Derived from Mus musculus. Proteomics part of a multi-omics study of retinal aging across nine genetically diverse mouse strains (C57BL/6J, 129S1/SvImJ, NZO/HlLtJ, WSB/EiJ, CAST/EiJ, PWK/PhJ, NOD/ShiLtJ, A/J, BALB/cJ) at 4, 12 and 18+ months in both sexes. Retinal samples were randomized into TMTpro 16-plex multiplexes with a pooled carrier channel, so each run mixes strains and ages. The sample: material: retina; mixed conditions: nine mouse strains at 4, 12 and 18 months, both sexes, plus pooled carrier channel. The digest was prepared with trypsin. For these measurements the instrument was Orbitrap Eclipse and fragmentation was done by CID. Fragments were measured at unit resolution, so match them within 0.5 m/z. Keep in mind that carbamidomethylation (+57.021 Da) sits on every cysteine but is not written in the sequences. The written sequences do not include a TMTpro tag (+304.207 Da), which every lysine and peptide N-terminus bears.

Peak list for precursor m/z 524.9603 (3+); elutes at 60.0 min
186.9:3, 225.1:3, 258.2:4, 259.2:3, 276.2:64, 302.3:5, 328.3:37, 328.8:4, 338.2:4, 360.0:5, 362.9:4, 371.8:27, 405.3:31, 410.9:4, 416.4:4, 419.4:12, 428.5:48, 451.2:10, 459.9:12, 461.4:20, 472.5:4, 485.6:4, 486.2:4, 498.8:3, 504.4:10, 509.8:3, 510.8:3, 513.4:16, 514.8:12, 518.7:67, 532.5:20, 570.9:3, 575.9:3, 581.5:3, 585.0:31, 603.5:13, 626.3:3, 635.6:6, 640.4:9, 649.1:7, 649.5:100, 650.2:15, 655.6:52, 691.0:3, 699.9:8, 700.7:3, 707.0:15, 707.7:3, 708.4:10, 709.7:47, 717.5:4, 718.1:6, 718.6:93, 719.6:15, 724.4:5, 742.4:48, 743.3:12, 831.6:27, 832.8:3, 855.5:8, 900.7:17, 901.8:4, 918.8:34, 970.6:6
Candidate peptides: {"GVAADLSHIETR": 0.99}
Elemental formula: C61[13C]7H114N18[15N]2O22 | Mass error: -0.1 ppm | Share of listed intensity explained: 72% | Bonds covered: 8 of 11 | Species: Mus musculus | Peptide ends: one end was not made by the enzyme
Peak annotations: 276.2 y2, 328.3 y5^2, 371.8 y6^2 or y10^3, 405.3 y3, 416.4 b6^2, 419.4 y7-H2O^2, 428.5 y7^2, 451.2 b7-H2O^2, 459.9 b7^2, 461.4 b2, 504.4 a3, 532.5 b3, 585.0 b9^2, 603.5 b4, 640.4 b10-H2O^2, 649.5 b10^2, 655.6 y5, 718.6 b5, 719.6 b5 M+1, 742.4 y6, 743.3 y6 M+1, 831.6 b6, 855.5 y7, 900.7 b7-H2O, 901.8 b7-H2O M+1, 918.8 b7, 970.6 y8